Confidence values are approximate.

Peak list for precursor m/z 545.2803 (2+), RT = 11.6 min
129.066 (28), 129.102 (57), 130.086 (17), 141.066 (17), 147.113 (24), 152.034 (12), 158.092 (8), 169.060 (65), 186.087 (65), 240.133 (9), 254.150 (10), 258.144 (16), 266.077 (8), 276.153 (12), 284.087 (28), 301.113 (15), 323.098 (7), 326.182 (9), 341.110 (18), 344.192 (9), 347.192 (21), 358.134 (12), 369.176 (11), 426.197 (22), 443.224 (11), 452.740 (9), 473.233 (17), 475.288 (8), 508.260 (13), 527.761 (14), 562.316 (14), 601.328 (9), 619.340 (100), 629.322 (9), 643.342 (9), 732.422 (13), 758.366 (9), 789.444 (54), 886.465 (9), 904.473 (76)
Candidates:
* GQDGIGSKAEK	high
PTMs: none
Precursor error: -0.1 ppm
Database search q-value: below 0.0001
Taxon: Homo sapiens
Order not shown by the fragments: G1-Q2
Labelled peaks: 619.340 = y_6; 904.473 = y_9; 186.087 = b_2; 169.060 = b_2-NH3; 129.102 = y_1-H2O; 789.444 = y_8; 284.087 = b_3-NH3; 147.113 = y_1; 347.192 = y_3; 341.110 = b_4-NH3; 130.086 = y_1-NH3; 258.144 = y_2-H2O; 301.113 = b_3; 562.316 = y_5; 732.422 = y_7; 508.260 = y_10-NH3++; 358.134 = b_4; 276.153 = y_2; 601.328 = y_6-H2O; 452.740 = y_9++; 344.192 = int. GSKA; 886.465 = y_9-H2O; 475.288 = y_4; 158.092 = a_2

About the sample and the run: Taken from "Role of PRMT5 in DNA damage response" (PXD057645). Organism: Homo sapiens. Experimental condition: treatment: untreated. Proteins were proteolysed with trypsin. The fragmentation method was HCD, and the measurements were made on Orbitrap Exploris 240.